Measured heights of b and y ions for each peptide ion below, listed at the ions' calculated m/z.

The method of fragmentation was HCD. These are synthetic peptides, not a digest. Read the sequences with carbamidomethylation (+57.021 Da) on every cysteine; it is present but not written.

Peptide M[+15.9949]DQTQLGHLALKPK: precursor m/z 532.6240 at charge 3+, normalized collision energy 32
147.113  13 [y_1]
244.166  100 [y_2]
263.070  32 [b_2]
335.237  3 [y_6^2]
372.261  15 [y_3]
391.128  21 [b_3]
403.766  22 [y_7^2]
432.277  34 [y_8^2]
464.203  11 [b_8^2]
485.345  12 [y_4]
488.819  42 [y_9^2]
492.176  6 [b_4]
520.745  3 [b_9^2]
552.848  22 [y_10^2]
556.382  47 [y_5]
603.372  84 [y_11^2]
620.234  3 [b_5]
667.401  32 [y_12^2]
669.466  40 [y_6]
724.915  41 [y_13^2]
790.340  4 [b_7]
806.525  9 [y_7]
863.546  18 [y_8]
927.399  2 [b_8]
976.630  9 [y_9]
1104.689  3 [y_10]
1111.520  2 [b_10]
1224.604  2 [b_11]

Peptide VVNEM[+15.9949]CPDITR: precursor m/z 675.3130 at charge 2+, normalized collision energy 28
175.119  14 [y_1]
199.144  43 [b_2]
276.167  25 [y_2]
313.187  18 [b_3]
389.251  20 [y_3]
442.230  8 [b_4]
454.702  10 [y_7^2]
504.278  4 [y_4]
519.223  4 [y_8^2]
576.245  44 [y_9^2]
589.265  8 [b_5]
601.330  100 [y_5]
625.779  13 [y_10^2]
749.296  7 [b_6]
761.361  59 [y_6]
908.396  43 [y_7]
1037.439  32 [y_8]
1151.482  84 [y_9]
1250.550  4 [y_10]

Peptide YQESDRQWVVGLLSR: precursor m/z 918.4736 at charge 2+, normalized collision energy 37
175.119  71 [y_1]
262.151  18 [y_2]
292.129  46 [b_2]
375.235  11 [y_3]
421.172  13 [b_3]
488.319  7 [y_4]
545.341  35 [y_5]
547.239  14 [b_8^2]
607.362  100 [y_10^2]
644.409  33 [y_6]
664.875  8 [y_11^2]
708.391  33 [y_12^2]
743.477  29 [y_7]
779.332  18 [b_6]
907.390  8 [b_7]
929.557  42 [y_8]
1057.615  31 [y_9]
1093.470  11 [b_8]
1192.538  21 [b_9]
1291.607  8 [b_10]
1348.628  27 [b_11]
1461.712  13 [b_12]
1661.828  6 [b_14]

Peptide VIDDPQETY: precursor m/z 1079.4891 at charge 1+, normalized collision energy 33
182.081  10 [y_1]
213.160  26 [b_2]
283.129  9 [y_2]
328.187  9 [b_3]
412.171  7 [y_3]
443.214  42 [b_4]
540.266  12 [b_5]
637.283  100 [y_5]
668.325  22 [b_6]
752.310  5 [y_6]
797.368  21 [b_7]
898.415  10 [b_8]

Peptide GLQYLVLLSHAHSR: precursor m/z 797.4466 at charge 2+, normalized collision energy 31
171.113  16 [b_2]
175.119  6 [y_1]
262.151  10 [y_2]
299.171  56 [b_3]
399.210  14 [y_3]
460.757  4 [y_8^2]
462.235  25 [b_4]
470.247  17 [y_4]
510.291  5 [y_9^2]
566.833  8 [y_10^2]
575.319  21 [b_5]
607.306  24 [y_5]
648.365  11 [y_11^2]
674.387  14 [b_6]
694.338  66 [y_6]
712.394  9 [y_12^2]
787.471  9 [b_7]
807.422  68 [y_7]
900.555  2 [b_8]
920.506  100 [y_8]
1019.574  94 [y_9]
1132.659  47 [y_10]
1195.683  3 [b_11]
1295.722  38 [y_11]
1332.742  2 [b_12]
1423.781  3 [y_12]

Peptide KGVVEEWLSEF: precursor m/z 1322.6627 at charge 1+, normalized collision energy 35
166.086  2 [y_1]
186.124  7 [b_2]
285.192  44 [b_3]
295.129  3 [y_2]
382.161  4 [y_3]
384.261  74 [b_4]
513.303  72 [b_5]
642.346  100 [b_6]
828.425  99 [b_7]
941.509  88 [b_8]
1028.541  28 [b_9]
1157.584  24 [b_10]

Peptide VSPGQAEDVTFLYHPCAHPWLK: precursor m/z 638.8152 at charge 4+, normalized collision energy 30
147.113  17 [y_1]
187.108  38 [b_2]
260.197  10 [y_2]
272.168  4 [y_4^2]
504.758  21 [y_8^2]
523.599  6 [y_12^3]
540.278  4 [b_6]
543.329  37 [y_4]
557.282  19 [y_13^3]
573.287  23 [y_9^2]
654.819  33 [y_10^2]
669.320  5 [b_7]
711.361  54 [y_11^2]
784.347  14 [b_8]
784.895  95 [y_12^2]
789.384  31 [y_20^3]
835.419  100 [y_13^2]
883.416  4 [b_9]
884.953  5 [y_14^2]
942.467  22 [y_15^2]
1006.988  13 [y_16^2]
1008.508  76 [y_8]
1042.507  17 [y_17^2]

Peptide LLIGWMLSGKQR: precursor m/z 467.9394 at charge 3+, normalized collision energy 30
175.119  29 [y_1]
227.175  49 [b_2]
303.178  5 [y_2]
344.709  4 [y_6^2]
410.229  20 [y_7^2]
431.272  22 [y_3]
488.294  21 [y_4]
503.269  33 [y_8^2]
531.779  100 [y_9^2]
575.326  72 [y_5]
588.321  100 [y_10^2]
644.863  6 [y_11^2]
688.410  79 [y_6]
819.451  66 [y_7]
1005.530  6 [y_8]
1062.551  23 [y_9]